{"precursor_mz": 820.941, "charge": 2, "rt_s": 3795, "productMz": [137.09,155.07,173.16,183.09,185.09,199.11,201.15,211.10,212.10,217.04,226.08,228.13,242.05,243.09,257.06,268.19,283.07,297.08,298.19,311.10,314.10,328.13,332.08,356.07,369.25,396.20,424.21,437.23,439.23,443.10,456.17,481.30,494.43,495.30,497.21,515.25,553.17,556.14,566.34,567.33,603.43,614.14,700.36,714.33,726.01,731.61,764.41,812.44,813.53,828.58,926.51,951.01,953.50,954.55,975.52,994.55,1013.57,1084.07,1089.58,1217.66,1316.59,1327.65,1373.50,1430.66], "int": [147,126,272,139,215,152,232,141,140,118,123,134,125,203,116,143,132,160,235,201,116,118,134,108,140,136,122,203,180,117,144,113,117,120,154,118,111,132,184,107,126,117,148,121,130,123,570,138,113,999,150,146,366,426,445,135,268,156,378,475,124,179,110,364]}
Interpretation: LPGGVQNFPQFSALR[Label:13C(6)15N(4)]
ID confidence: 0.99
Close rivals: -
PTMs: a heavy SILAC label on R15
Formula: C69[13C]6H115N17[15N]4O20
Matched intensity: 42%
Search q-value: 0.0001
Protein match: E3 ubiquitin-protein ligase HUWE1 (HUWE1, Q7Z6Z7)
Position in protein: 1226-1240
Protein's organism: Homo sapiens
Order taken from the database: P9-Q10
Peak assignments: 185.09 is y1; 298.19 is y2; 369.25 is y3; 456.17 is y4; 603.43 is y5; 828.58 is y7; 975.52 is y8; 1089.58 is y9; 1217.66 is y10; 1316.59 is y11; 1430.66 is y13; 764.41 is y14^2+; 211.10 is b2; 268.19 is b3; 424.21 is b5; 439.23 is y4-17; 714.33 is y6-17; 183.09 is a2; 396.20 is a5

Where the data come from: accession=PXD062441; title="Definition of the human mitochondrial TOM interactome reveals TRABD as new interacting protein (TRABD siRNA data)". Taxon: Homo sapiens. Experimental condition: strain: HEK293 Flp-In T-REx; material: whole cell lysate; medium: SILAC DMEM high glucose with 10% dialyzed FBS; time: 72 h after siRNA transfection; silac mix: TRABD siRNA versus non-targeting siRNA. Protein digestion was performed with trypsin. Precursors were fragmented using HCD; instrument: Orbitrap Ascend. Expect fragment mass errors of up to 0.5 m/z.